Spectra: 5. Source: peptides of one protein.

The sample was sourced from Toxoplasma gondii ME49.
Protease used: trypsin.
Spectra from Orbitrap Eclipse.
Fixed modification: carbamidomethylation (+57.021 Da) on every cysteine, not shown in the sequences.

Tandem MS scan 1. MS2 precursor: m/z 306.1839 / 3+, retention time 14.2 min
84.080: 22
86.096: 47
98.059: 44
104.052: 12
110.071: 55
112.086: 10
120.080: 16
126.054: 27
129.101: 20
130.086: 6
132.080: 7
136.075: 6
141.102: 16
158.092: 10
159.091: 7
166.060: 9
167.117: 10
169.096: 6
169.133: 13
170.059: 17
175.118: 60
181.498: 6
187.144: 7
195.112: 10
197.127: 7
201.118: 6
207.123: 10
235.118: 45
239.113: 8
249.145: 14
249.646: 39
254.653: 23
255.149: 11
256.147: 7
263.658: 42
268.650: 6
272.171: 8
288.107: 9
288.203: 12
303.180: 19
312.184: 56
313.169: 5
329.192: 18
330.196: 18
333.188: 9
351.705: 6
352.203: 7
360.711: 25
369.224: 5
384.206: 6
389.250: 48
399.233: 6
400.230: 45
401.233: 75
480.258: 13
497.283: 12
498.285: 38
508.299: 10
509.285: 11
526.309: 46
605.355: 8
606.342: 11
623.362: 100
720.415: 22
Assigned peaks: y1 +R at 175.118; y2 +L at 288.203; y3 +T at 389.250; y4 +H at 526.309; y4²⁺ at 263.658; y5 +P at 623.362; y5²⁺ at 312.184; y6 +P at 720.415; y6²⁺ at 360.711; b2 +VP at 197.127; y1-NH3 at 158.092; y4-H2O at 508.299; y4-NH3 at 509.285; y4-H2O²⁺ at 254.653; y5-H2O at 605.355; y5-H2O²⁺ at 303.180; y6-H2O²⁺ at 351.705; y7-H2O²⁺ at 400.230; a2 at 169.133; int(PP-CO) at 167.117; int(PP) at 195.112; int(PH-CO) at 207.123; int(PH) at 235.118; int(HT) at 239.113; imm L/I at 86.096; imm H at 110.071; imm R-NH3 at 112.086
Peptide: VPPPHTLR
ID confidence: near certain

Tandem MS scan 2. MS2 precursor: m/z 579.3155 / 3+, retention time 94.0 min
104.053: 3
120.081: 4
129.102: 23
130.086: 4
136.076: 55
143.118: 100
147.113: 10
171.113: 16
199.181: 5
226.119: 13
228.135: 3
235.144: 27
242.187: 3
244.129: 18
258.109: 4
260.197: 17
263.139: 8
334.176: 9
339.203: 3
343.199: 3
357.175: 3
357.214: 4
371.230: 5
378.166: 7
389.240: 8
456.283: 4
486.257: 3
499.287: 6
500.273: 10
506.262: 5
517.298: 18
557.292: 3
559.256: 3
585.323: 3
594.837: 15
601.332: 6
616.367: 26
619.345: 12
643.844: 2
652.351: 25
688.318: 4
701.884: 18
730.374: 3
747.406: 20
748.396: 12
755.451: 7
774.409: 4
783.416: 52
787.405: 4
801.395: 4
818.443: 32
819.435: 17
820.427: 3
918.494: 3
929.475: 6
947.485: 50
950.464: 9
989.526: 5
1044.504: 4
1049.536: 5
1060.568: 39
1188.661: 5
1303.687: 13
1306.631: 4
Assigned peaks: y1 +K at 147.113; y2 +L at 260.197; y3 +E at 389.240; y4 +Q at 517.298; y5 +V at 616.367; y6 +M at 747.406; y7 +A at 818.443; y8 +E at 947.485; y9 +L at 1060.568; y10 +K at 1188.661; y10²⁺ at 594.837; y11 +D at 1303.687; y11²⁺ at 652.351; y12²⁺ +V at 701.884; y13²⁺ +Y at 783.416; b2 +GI at 171.113; b3 +Y at 334.176; b8 at 918.494; b9 +A at 989.526; y1-H2O at 129.102; y1-NH3 at 130.086; y2-H2O at 242.187; y3-H2O at 371.230; y4-H2O at 499.287; y4-NH3 at 500.273; y6-NH3 at 730.374; y8-H2O at 929.475; y13-H2O²⁺ at 774.409; a2 at 143.118; int(VQ) at 228.135; int(YV-CO) at 235.144; int(DK) at 244.129; int(QE) at 258.109; int(YV) at 263.139; int(VDK) at 343.199; int(VQE) at 357.175; int(DKL) at 357.214; int(YVD) at 378.166; int(VDKL) at 456.283; int(DKLE) at 486.257; int(YVDK) at 506.262; imm M at 104.053; imm Y at 136.076
Peptide: GIYVDKLEAMVQELK
ID confidence: near certain

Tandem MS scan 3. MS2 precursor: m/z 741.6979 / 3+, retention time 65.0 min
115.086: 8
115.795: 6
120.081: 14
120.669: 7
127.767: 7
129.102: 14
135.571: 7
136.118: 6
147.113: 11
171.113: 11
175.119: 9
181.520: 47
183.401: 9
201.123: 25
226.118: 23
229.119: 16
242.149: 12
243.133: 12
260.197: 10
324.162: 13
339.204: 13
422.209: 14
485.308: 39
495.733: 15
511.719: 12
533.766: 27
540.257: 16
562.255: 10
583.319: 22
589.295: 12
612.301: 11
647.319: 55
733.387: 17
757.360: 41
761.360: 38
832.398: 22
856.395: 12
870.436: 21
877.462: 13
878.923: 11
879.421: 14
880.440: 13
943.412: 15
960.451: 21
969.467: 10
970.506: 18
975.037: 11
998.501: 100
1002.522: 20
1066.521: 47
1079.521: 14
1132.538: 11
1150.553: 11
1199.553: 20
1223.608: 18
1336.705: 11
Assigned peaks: y1 +K at 147.113; y3 +M(+15.99)Q at 422.209; y5 +PQ at 647.319; y5²⁺ at 324.162; y6 +N at 761.360; y7 +A at 832.398; y8 +Q at 960.451; b2 +IE at 243.133; b5 +ATM(+15.99) at 562.255; b10 at 1079.521; b11 +A at 1150.553; y1-H2O at 129.102; y5-CH4SO at 583.319; y8-NH3 at 943.412; b11-H2O at 1132.538; int(PTTFAA) at 589.295; imm F at 120.081
Peptide: IEATM(+15.99)PTTFAALQANPQM(+15.99)QK
ID confidence: near certain

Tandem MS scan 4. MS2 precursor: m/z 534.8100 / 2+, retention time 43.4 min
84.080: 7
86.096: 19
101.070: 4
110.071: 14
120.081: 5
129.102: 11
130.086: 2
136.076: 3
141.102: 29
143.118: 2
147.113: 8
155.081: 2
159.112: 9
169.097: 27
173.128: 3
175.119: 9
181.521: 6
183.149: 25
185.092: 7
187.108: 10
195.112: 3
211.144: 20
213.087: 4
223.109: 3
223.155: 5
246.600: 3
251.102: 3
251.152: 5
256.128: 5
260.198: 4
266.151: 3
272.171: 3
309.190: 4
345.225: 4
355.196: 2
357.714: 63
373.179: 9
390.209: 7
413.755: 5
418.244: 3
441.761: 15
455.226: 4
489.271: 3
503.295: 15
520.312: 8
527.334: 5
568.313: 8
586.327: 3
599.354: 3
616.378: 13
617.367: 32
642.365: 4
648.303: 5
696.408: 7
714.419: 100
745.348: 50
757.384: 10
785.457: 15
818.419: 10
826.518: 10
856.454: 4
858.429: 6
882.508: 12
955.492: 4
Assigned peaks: y1 +K at 147.113; y2 +L at 260.198; y4 +PY at 520.312; y5 +P at 617.367; y5²⁺ at 309.190; y6 +P at 714.419; y6²⁺ at 357.714; y7 +A at 785.457; y8 +P at 882.508; y8²⁺ at 441.761; b2 +VS at 187.108; b4 +PA at 355.196; y1-H2O at 129.102; y1-NH3 at 130.086; y4-NH3 at 503.295; b2-H2O at 169.097; b3-H2O at 266.151; a2 at 159.112; int(SP) at 185.092; int(PP) at 195.112; int(SPA) at 256.128; int(PPPY) at 455.226; int(PPPYL) at 568.313; imm K-NH3 at 84.080; imm L/I at 86.096; imm Y at 136.076
Peptide: VSPAPPPYLK
ID confidence: near certain
Further peaks fit a co-eluting peptide: LPLPDDATAR (2+, m/z 534.79): y1 at 175.119; b2 at 211.144; y4 at 418.244; y7 at 745.348; y8 at 858.429; y9 at 955.492

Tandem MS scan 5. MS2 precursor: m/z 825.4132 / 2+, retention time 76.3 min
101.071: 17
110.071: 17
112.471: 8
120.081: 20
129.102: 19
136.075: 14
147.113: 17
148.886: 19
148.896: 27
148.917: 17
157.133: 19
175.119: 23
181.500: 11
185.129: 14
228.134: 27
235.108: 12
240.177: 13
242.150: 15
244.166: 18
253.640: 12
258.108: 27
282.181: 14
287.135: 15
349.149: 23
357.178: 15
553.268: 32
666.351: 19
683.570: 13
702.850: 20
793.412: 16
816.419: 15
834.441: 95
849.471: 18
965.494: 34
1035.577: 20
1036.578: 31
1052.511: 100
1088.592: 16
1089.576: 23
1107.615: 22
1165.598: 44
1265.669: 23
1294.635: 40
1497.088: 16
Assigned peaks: y1 +K at 147.113; y5 at 553.268; y6 +L at 666.351; y8 +PA at 834.441; y9 +M at 965.494; y10 +S at 1052.511; y11 +I at 1165.598; y12 +E at 1294.635; b3 +GAV at 228.134; y1-H2O at 129.102; y13-H2O²⁺ at 702.850; a2 at 101.071; precursor-H2O²⁺ at 816.419; int(AL-CO) at 157.133; int(AL) at 185.129; int(QE) at 258.108; int(PAL) at 282.181; int(VQE) at 357.178
Peptide: GAVQEISMPALSSTMK
ID confidence: near certain

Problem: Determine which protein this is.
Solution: Dihydrolipoamide acetyltransferase component of pyruvate dehydrogenase complex (PDHE2, S8GMY7).

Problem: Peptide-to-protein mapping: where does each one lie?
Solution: GAVQEISMPALSSTMK (132-147), IEATMPTTFAALQANPQMQK (530-549), VPPPHTLR (559-566), VSPAPPPYLK (567-576), GIYVDKLEAMVQELK (708-722).

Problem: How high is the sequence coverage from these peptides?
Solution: That is 69 of 929 residues, so 7%.